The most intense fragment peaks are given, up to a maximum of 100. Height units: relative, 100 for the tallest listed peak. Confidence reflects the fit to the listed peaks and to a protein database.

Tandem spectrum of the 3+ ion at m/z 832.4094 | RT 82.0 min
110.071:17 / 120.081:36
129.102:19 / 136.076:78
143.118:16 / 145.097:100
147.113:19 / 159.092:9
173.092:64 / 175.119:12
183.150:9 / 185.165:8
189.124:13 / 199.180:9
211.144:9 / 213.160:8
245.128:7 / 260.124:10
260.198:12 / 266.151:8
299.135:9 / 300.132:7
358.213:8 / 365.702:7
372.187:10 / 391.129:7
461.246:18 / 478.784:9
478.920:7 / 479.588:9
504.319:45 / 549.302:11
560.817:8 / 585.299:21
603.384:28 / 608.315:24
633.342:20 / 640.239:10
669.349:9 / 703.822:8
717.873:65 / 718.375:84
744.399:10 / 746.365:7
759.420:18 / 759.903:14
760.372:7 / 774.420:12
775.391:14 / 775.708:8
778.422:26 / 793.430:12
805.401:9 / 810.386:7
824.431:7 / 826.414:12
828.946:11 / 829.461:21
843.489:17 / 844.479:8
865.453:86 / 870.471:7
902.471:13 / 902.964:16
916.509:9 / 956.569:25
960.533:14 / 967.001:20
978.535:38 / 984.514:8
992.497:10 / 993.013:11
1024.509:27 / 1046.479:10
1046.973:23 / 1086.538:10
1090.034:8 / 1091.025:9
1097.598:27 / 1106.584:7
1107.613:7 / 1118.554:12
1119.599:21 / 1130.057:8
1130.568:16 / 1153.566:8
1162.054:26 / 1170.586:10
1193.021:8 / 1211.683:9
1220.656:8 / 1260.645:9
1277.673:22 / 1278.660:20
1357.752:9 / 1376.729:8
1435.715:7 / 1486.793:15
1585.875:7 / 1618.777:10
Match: TASGMDEM[Oxidation]AVEFLHELDVPFLK, probability 90%
Modified residues: oxidation on M8 | Elemental formula: C111H171N25O36S2 | Mass error: +12.2 ppm | Bond coverage: 16 of 21 | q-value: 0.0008 | Precursor neutral mass: 2494.206 Da | Residues whose order the peaks leave open: T1-A2, F12-L13, E15-D17, P19-F20
Identified fragments: a2 = 145.097, b2 = 173.092, y4 = 504.319, imm F = 120.081, y5 = 603.384, y17²⁺ = 1024.509, y9 = 1097.598, y20²⁺ = 1162.054, y16²⁺ = 967.001, y1 = 147.113, y1-H2O = 129.102, imm H = 110.071, y20-CH4SO²⁺ iso1 = 1130.568, y12 = 1486.793, y8 = 960.533, y15²⁺ = 902.471, y19²⁺ = 1118.554, y2 = 260.198, y13²⁺ = 793.430, y14²⁺ = 828.946, y9²⁺ = 549.302, y19-CH4SO²⁺ = 1086.538, b3 = 260.124, b4-H2O = 299.135, y11 = 1357.752, y20-CH4SO²⁺ = 1130.057, internal PFL = 358.213, y18²⁺ = 1090.034, y15-CH4SO²⁺ = 870.471, internal SGMD = 391.129, y13 = 1585.875

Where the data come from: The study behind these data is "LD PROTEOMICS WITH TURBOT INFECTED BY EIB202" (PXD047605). Origin (species): Scophthalmus maximus. Recorded for this sample: material: liver lipid droplets; time: 48 hours post-injection; treatment: PBS injection (control). Digestion enzyme: trypsin. The instrument was Q Exactive HF, and the fragmentation method was HCD.